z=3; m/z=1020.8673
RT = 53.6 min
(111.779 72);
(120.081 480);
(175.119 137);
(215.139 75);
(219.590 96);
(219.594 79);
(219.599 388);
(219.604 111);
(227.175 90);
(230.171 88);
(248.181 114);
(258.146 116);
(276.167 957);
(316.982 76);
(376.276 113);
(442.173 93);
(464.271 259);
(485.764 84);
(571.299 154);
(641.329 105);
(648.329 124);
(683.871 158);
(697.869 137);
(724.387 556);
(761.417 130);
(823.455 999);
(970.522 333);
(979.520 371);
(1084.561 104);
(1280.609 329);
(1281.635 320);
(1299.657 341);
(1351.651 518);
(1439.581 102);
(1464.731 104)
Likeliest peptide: (tmt)-FSPYVFNGGTILAIAGEDFAIVASDTR, confident
Molecular formula: C138[13C]4H215N32[15N]O42; Error: -0.2 ppm; Matched intensity: 77%; Bonds covered: 14 of 26; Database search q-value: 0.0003; Protein: Proteasome subunit beta type-1 (PSMB1, P20618); Protein positions: 30-56; Measured neutral mass: 3059.580 Da; Order not fixed by the main ion series: F1-S2, P3-Y4, G8-T10, I11-A13, G16-D18, F19-A20, V22-D25
Peak annotations: 175.119: y1; 276.167: y2; 648.329: y6; 761.417: y7; 979.520: y9; 1280.609: y12; 1351.651: y13; 1464.731: y14; 464.271: b2; 724.387: b4; 823.455: b5; 970.522: b6; 1084.561: b7; 1299.657: b10; 1281.635: b10-18; 215.139: internal TI; 227.175: internal IL; 258.146: internal VAS; 120.081: immonium F; 230.171: tag ion

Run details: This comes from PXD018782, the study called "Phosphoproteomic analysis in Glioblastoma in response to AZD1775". This one is from Homo sapiens. Protease: trypsin. Frag. method: HCD.